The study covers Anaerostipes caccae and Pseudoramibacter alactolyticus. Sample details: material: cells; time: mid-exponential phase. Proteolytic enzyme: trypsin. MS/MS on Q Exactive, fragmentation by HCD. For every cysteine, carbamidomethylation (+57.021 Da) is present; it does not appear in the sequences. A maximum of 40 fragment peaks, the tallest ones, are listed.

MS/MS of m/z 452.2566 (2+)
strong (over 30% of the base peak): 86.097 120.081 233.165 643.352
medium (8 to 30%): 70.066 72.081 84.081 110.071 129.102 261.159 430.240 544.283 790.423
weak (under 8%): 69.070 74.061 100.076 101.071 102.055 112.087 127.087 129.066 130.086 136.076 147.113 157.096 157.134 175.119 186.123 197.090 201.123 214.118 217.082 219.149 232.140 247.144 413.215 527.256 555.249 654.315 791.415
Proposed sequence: IFVNPTGR
Probability: 99%
Not ruled out: none
Modified residues: none
Formula: C41H66N12O11
Calculated monoisotopic mass: 902.4974 Da
Error: +1.4 ppm
Cleavages seen: 6 of 7
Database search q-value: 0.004
Protein: S-adenosylmethionine synthase (metK, E6MFN3)
Organism: Pseudoramibacter alactolyticus
Measured neutral mass: 902.499 Da
Fragment ions: 70.066 is immonium P, 72.081 is immonium V, 74.061 is immonium T, 86.097 is immonium L/I, 112.087 is immonium R-NH3, 120.081 is immonium F, 175.119 is y1+, 186.123 is int(VN-CO), 214.118 is int(VN), 219.149 is int(FV-CO), 232.140 is y2+, 233.165 is a2+, 247.144 is int(FV), 261.159 is b2+, 413.215 is y4-NH3+, 430.240 is y4+, 527.256 is y5-NH3+, 544.283 is y5+, 643.352 is y6+, 790.423 is y7+